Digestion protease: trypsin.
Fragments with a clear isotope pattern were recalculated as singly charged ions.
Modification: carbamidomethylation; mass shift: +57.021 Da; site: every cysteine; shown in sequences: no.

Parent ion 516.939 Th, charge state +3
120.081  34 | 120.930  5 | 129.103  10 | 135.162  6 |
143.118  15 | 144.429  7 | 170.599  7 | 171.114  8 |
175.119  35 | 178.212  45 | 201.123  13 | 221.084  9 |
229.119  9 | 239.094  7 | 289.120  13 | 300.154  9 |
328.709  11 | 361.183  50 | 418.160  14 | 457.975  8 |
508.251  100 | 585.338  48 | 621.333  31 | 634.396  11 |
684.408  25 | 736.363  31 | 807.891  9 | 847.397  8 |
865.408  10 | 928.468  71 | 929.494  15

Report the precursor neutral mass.
1547.795 Da, which is the difference m/z − 1.00728 multiplied by 3.

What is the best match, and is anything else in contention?
#1 VDRTLVEDLFADR (confidence 0.99)

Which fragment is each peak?
508.251 y4, 928.468 b8, 361.183 y3, 585.338 b5, 175.119 y1, 120.081 immonium F, 621.333 y5, 736.363 y6, 684.408 b6, 201.123 int(VE-CO), 865.408 y7, 229.119 int(VE), 847.397 y7-H2O

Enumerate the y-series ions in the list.
y1, y3, y4, y5, y6 and y7.

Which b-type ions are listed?
b5, b6 and b8.

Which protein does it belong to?
U5 small nuclear ribonucleoprotein 200 kDa helicase (LOC118278594, A0A9R0F426, Spodoptera frugiperda), residues 797 to 809; the same sequence is also encoded elsewhere (other genes: 3).